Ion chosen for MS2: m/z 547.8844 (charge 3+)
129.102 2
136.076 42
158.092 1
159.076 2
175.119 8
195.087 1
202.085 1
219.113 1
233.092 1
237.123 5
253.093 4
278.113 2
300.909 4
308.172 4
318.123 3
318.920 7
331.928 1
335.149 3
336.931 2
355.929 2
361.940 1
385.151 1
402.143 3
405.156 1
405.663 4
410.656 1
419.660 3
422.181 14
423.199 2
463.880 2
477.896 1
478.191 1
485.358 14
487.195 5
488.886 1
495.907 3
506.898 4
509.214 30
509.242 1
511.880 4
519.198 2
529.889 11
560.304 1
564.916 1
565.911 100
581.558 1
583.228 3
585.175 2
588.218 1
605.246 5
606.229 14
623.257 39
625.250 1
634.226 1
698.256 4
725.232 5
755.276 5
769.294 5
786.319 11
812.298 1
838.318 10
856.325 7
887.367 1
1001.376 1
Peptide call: LGHDC(+57.02)DGTYNSSC(+57.02)R [99%]
Modifications: carbamidomethylation on C5 and carbamidomethylation on C13
Elemental formula: C63H96N22O26S2
Mass error: +0.4 ppm
Cleavages seen: 11 of 13
Precursor neutral mass: 1640.631 Da
Matched peaks:
Y immonium: 136.076
y5: 623.257
y4: 509.214
y3: 422.181
y5-NH3: 606.229
y6: 786.319
b8-H2O: 838.318
y1: 175.119
b8: 856.325
b7: 755.276
y6-NH3: 769.294
y5-H2O: 605.246
b3: 308.172
internal HD: 253.093
b6: 698.256
y2-NH3: 318.123
b5: 583.228
b8-H2O++: 419.660
y2: 335.149
internal YN: 278.113
internal GT: 159.076
b4: 423.199
y3-NH3: 405.156
internal GH: 195.087
y1-NH3: 158.092
b9-H2O: 1001.376
y6-NH3++: 385.151
y7: 887.367

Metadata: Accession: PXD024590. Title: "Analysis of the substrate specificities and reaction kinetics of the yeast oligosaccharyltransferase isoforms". Sample species: Saccharomyces cerevisiae. Sample conditions: strain: BY4742 derivative; material: purified oligosaccharyltransferase complex; genotype: OST3 complex only (ost6 deletion, OST3 overexpression, OST4-1D4 tag); extract: tryptic peptides, EndoH deglycosylated. Digested with trypsin. The fragmentation method was HCD, and the measurements were made on Q Exactive.